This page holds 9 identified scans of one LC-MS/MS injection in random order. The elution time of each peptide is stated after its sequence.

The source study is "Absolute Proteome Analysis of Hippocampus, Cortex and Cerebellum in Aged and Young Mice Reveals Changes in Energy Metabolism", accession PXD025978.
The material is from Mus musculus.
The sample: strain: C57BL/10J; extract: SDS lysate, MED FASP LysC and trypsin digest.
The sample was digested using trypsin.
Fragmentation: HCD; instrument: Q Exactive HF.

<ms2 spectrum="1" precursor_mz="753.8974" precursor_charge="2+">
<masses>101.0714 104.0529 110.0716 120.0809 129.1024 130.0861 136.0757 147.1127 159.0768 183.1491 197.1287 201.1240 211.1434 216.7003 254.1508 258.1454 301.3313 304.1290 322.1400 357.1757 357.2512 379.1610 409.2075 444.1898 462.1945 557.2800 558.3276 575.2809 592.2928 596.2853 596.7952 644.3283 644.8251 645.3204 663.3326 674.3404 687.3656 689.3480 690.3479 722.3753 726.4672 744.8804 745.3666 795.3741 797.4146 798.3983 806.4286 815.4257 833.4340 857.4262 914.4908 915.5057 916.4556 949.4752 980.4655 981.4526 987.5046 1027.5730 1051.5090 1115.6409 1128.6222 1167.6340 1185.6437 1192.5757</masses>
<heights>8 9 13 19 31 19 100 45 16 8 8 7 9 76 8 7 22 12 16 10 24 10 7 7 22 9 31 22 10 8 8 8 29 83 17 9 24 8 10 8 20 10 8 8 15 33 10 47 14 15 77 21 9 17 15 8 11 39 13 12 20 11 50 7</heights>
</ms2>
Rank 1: TGYGTLVQEGGSPIK
Estimated confidence: good
Matched peaks: 101.0714 immonium Q, 129.1024 y(1)-H2O, 130.0861 y(1)-NH3, 136.0757 immonium Y, 147.1127 y(1), 159.0768 b(2), 183.1491 int PI-CO, 211.1434 int PI, 304.1290 b(3)-H2O, 322.1400 b(3), 357.1757 int VQE, 357.2512 y(3), 379.1610 b(4), 462.1945 b(5)-H2O, 558.3276 y(6), 575.2809 b(6)-H2O, 674.3404 b(7)-H2O, 687.3656 y(7), 744.8804 precursor-H2O^2, 797.4146 y(8)-H2O, 798.3983 y(8)-NH3, 815.4257 y(8), 914.4908 y(9), 949.4752 b(9), 1027.5730 y(10), 1128.6222 y(11), 1167.6340 y(12)-H2O, 1185.6437 y(12)
Eluted at 61.8 min

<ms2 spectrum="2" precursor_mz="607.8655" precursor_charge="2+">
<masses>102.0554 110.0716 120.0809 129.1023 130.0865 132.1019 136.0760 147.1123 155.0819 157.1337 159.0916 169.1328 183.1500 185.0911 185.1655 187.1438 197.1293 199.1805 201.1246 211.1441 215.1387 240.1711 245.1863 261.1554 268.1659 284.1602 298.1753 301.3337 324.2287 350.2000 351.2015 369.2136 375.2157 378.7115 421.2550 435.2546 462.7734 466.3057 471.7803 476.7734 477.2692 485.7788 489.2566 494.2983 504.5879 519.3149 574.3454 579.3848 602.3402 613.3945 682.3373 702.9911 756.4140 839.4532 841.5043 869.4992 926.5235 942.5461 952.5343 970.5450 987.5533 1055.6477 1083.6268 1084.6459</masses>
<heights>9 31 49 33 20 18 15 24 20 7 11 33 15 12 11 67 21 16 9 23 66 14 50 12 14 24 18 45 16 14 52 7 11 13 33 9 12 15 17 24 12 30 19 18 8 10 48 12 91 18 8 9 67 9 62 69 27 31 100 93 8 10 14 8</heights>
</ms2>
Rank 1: AFRNIPGITLL
Estimated confidence: firm
Matched peaks: 120.0809 immonium F, 132.1019 y(1), 155.0819 int PG, 183.1500 int IP-CO, 187.1438 int IT-CO, 197.1293 int IT-H2O, 211.1441 int IP, 215.1387 int IT, 245.1863 y(2), 268.1659 int IPG, 350.2000 b(6)^2, 369.2136 int PGIT, 375.2157 b(3), 378.7115 b(7)^2, 435.2546 b(8)^2, 476.7734 b(9)-H2O^2, 477.2692 b(9)-NH3^2, 485.7788 b(9)^2, 489.2566 b(4), 574.3454 a(5), 602.3402 b(5), 613.3945 y(6), 756.4140 b(7), 841.5043 a(8), 869.4992 b(8), 942.5461 a(9), 952.5343 b(9)-H2O, 970.5450 b(9), 1083.6268 b(10)
Eluted at 102.2 min

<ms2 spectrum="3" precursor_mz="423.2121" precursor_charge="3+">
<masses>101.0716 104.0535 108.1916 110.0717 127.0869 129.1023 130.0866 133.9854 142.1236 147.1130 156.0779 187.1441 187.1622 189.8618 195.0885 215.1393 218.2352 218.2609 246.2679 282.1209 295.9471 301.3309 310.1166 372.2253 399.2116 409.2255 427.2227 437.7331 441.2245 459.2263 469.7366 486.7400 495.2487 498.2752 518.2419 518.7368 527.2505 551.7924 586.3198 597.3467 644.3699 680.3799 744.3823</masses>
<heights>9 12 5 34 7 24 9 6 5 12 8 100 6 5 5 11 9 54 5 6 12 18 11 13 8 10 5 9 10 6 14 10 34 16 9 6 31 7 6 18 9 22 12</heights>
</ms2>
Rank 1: TLDGHM(ox)VVRSH
Estimated confidence: firm
Matched peaks: 104.0535 immonium M, 110.0717 immonium H, 156.0779 y(1), 187.1441 a(2), 195.0885 int GH, 215.1393 b(2), 310.1166 int DGH, 399.2116 y(3), 409.2255 y(7)-CH4SO^2, 437.7331 y(8)-CH4SO^2, 441.2245 y(7)^2, 469.7366 y(8)^2, 495.2487 y(9)-CH4SO^2, 498.2752 y(4), 518.2419 y(9)-H2O^2, 518.7368 y(9)-NH3^2, 527.2505 y(9)^2, 597.3467 y(5), 680.3799 y(6)-CH4SO, 744.3823 y(6)
Eluted at 20.5 min

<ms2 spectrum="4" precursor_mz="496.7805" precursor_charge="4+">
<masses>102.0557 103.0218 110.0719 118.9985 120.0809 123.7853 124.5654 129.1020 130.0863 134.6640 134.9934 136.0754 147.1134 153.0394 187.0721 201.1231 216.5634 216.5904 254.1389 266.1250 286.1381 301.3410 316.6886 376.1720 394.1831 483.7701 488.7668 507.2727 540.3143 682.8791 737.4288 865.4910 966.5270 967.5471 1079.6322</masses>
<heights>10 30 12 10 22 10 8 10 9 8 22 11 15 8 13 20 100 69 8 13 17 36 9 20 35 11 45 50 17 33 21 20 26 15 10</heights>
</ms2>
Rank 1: HQQLLGEVLTQLSSRFK
Estimated confidence: firm
Matched peaks: 102.0557 immonium E, 110.0719 immonium H, 120.0809 immonium F, 129.1020 y(1)-H2O, 130.0863 y(1)-NH3, 147.1134 y(1), 187.0721 int GE, 201.1231 int LS, 254.1389 b(4)^2, 266.1250 b(2), 286.1381 int GEV, 376.1720 b(3)-H2O, 394.1831 b(3), 483.7701 y(8)^2, 507.2727 b(4), 540.3143 y(9)^2, 682.8791 y(12)^2, 737.4288 y(6), 865.4910 y(7), 966.5270 y(8), 1079.6322 y(9)
Eluted at 102.6 min

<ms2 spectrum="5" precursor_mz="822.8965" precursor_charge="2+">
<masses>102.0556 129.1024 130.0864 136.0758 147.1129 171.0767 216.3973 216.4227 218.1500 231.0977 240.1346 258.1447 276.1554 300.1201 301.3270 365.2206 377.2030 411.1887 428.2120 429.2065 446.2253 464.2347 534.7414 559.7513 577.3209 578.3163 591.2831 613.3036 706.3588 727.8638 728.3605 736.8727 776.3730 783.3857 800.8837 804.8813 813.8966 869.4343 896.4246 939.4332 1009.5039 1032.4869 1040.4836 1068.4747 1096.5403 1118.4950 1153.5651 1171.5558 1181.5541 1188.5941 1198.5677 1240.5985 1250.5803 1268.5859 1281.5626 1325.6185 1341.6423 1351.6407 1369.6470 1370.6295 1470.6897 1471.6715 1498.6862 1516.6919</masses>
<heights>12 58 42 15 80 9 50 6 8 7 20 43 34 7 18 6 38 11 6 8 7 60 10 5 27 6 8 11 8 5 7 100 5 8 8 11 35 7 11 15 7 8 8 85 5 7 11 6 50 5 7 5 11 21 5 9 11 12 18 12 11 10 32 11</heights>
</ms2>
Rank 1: GDGNIRYYEISTEK
Estimated confidence: firm
Matched peaks: 102.0556 immonium E, 129.1024 y(1)-H2O, 130.0864 y(1)-NH3, 136.0758 immonium Y, 147.1129 y(1), 231.0977 int TE, 258.1447 y(2)-H2O, 276.1554 y(2), 377.2030 y(3), 446.2253 y(4)-H2O, 464.2347 y(4), 534.7414 b(9)^2, 577.3209 y(5), 591.2831 b(10)^2, 613.3036 b(6), 706.3588 y(6), 727.8638 y(12)-H2O^2, 728.3605 y(12)-NH3^2, 736.8727 y(12)^2, 776.3730 b(7), 813.8966 precursor-H2O^2, 869.4343 y(7), 939.4332 b(8), 1032.4869 y(8), 1040.4836 a(9), 1068.4747 b(9), 1153.5651 a(10), 1171.5558 y(9)-NH3, 1181.5541 b(10), 1188.5941 y(9), 1240.5985 a(11), 1250.5803 b(11)-H2O, 1268.5859 b(11), 1341.6423 a(12), 1351.6407 b(12)-H2O, 1369.6470 b(12), 1470.6897 a(13), 1498.6862 b(13)
Eluted at 46.1 min

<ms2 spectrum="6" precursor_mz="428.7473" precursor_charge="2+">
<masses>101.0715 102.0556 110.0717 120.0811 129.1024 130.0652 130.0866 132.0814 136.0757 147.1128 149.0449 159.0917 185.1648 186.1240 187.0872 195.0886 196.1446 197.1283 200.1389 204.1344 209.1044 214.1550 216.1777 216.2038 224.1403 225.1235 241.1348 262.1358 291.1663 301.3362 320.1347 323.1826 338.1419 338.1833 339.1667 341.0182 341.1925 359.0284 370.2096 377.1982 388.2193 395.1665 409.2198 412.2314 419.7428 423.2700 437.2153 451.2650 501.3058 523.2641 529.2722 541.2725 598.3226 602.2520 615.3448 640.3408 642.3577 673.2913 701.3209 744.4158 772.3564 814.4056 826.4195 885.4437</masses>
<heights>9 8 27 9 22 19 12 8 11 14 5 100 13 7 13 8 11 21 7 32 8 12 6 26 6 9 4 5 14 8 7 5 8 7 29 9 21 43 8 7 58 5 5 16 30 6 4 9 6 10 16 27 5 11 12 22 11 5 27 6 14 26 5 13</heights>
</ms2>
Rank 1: QLNLPSGK
Estimated confidence: firm
Matched peaks: 101.0715 a(1), 129.1024 y(1)-H2O, 130.0866 y(1)-NH3, 147.1128 y(1), 186.1240 y(2)-H2O, 204.1344 y(2), 214.1550 a(2), 224.1403 b(2)-H2O, 225.1235 b(2)-NH3, 291.1663 y(3), 338.1833 b(3)-H2O, 339.1667 b(3)-NH3, 370.2096 y(4)-H2O, 388.2193 y(4), 419.7428 precursor-H2O^2, 451.2650 b(4)-H2O, 501.3058 y(5), 598.3226 y(6)-NH3, 615.3448 y(6)
Eluted at 38.9 min

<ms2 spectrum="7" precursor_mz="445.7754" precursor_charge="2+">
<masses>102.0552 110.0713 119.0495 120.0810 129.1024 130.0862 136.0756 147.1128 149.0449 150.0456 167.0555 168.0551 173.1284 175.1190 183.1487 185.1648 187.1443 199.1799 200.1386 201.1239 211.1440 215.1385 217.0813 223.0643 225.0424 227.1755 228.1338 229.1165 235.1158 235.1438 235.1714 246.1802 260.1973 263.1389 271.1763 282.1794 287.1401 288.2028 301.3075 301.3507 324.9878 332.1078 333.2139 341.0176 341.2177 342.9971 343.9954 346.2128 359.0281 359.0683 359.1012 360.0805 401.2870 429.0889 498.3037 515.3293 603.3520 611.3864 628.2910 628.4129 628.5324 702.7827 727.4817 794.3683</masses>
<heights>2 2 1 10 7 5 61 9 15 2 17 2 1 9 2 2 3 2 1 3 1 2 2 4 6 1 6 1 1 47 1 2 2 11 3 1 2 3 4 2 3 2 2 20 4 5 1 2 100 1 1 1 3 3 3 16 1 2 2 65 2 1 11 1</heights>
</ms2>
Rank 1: YVLNIIR
Estimated confidence: firm
Matched peaks: 136.0756 immonium Y, 175.1190 y(1), 199.1799 int II-CO, 200.1386 int LN-CO, 227.1755 int II, 228.1338 int LN, 235.1438 a(2), 263.1389 b(2), 271.1763 y(2)-NH3, 288.2028 y(2), 341.2177 int LNI, 401.2870 y(3), 498.3037 y(4)-NH3, 515.3293 y(4), 603.3520 b(5), 611.3864 y(5)-NH3, 628.4129 y(5), 727.4817 y(6)
Eluted at 73.1 min

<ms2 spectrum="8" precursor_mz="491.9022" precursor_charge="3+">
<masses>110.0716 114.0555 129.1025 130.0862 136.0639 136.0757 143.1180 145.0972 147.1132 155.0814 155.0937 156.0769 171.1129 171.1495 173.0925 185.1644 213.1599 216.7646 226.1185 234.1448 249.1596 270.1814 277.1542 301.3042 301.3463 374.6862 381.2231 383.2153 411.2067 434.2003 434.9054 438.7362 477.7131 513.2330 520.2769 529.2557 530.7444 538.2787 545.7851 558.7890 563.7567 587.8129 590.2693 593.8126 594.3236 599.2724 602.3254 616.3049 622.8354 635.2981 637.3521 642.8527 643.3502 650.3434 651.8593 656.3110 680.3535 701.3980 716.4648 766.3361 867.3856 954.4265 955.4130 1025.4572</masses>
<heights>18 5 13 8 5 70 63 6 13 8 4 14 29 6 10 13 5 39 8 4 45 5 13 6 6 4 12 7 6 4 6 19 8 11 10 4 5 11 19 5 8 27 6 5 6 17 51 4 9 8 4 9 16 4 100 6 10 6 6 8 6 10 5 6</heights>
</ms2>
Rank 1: YLATASTMDHARH
Estimated confidence: firm
Matched peaks: 110.0716 immonium H, 136.0757 immonium Y, 156.0769 y(1), 249.1596 a(2), 277.1542 b(2), 383.2153 y(3), 434.2003 y(7)^2, 477.7131 y(8)^2, 513.2330 y(9)^2, 520.2769 b(5), 563.7567 y(10)^2, 590.2693 y(11)-H2O^2, 599.2724 y(11)^2, 635.2981 y(5), 766.3361 y(6), 867.3856 y(7), 954.4265 b(9), 1025.4572 y(9)
Eluted at 25.0 min

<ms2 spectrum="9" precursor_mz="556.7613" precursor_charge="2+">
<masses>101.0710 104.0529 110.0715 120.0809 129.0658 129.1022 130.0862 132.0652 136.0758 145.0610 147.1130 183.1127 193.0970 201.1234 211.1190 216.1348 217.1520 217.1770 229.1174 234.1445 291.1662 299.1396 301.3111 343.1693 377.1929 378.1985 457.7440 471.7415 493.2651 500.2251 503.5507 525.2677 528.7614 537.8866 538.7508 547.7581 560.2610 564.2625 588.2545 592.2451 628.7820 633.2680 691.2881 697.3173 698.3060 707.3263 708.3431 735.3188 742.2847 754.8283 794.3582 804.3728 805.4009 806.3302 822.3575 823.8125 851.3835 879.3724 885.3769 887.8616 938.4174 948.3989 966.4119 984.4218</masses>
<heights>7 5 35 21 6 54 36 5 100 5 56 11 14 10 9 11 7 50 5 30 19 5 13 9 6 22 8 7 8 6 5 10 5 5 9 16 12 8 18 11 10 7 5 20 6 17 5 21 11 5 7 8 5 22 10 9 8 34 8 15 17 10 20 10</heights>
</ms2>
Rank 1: ARDNMFSGSK
Estimated confidence: firm
Matched peaks: 104.0529 immonium M, 120.0809 immonium F, 129.1022 y(1)-H2O, 130.0862 y(1)-NH3, 147.1130 y(1), 211.1190 b(2)-NH3, 216.1348 y(2)-H2O, 234.1445 y(2), 291.1662 y(3), 343.1693 b(3), 378.1985 y(4), 525.2677 y(5), 547.7581 precursor-H2O^2, 560.2610 a(5), 588.2545 b(5), 707.3263 a(6), 735.3188 b(6), 794.3582 a(7), 822.3575 b(7), 851.3835 a(8), 879.3724 b(8), 885.3769 y(8), 938.4174 a(9), 948.3989 b(9)-H2O, 966.4119 b(9)
Eluted at 29.6 min